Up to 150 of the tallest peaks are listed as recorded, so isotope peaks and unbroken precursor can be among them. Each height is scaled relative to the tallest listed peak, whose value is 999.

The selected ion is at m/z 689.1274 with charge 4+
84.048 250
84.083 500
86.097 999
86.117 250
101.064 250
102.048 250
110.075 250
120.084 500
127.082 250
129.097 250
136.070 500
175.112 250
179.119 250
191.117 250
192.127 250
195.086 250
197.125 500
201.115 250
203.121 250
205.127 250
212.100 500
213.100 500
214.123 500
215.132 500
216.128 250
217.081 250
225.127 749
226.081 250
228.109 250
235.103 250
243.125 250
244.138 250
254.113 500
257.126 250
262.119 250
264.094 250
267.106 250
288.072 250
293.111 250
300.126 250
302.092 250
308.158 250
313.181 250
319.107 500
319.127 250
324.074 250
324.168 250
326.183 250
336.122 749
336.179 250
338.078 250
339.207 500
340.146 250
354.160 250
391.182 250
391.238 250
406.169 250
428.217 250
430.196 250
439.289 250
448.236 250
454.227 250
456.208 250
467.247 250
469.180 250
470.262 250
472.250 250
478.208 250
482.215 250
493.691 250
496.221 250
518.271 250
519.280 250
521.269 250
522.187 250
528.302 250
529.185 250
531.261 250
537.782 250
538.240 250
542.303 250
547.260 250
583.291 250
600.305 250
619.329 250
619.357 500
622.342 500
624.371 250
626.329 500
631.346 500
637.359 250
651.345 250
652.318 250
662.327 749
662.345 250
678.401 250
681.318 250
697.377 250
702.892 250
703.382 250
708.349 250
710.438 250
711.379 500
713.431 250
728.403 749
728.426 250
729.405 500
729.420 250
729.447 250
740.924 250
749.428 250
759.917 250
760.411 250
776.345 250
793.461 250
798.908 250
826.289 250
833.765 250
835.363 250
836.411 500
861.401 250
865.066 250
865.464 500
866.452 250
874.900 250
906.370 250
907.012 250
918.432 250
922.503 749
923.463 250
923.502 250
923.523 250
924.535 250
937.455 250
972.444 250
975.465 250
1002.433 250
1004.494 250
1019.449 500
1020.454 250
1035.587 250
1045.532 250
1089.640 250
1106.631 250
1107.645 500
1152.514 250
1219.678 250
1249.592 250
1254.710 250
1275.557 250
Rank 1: ELELNPNIVNVNGGAIAIGHPIGASGAR
Match confidence: 60%
Ions assigned: Imm-L/I (86.097), b(2)-H2O (225.127), b(3)-H2O (354.160), b(4)-H2O (467.247), y(6) (518.271), y(7) (631.346), y(14)-NH3 2+ (637.359), y(16) 2+ (702.892), y(8)-NH3 (711.379), y(8) (728.403), y(8) isotope (729.405), y(17) 2+ (759.917), y(9) (865.464), y(19) 2+ (866.452), y(20)-H2O 2+ (907.012), y(10) (922.503), y(10) isotope (923.502), y(11) (1035.587), y(13) (1219.678)

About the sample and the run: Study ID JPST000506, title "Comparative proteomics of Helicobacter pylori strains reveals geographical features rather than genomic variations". The protease here was trypsin.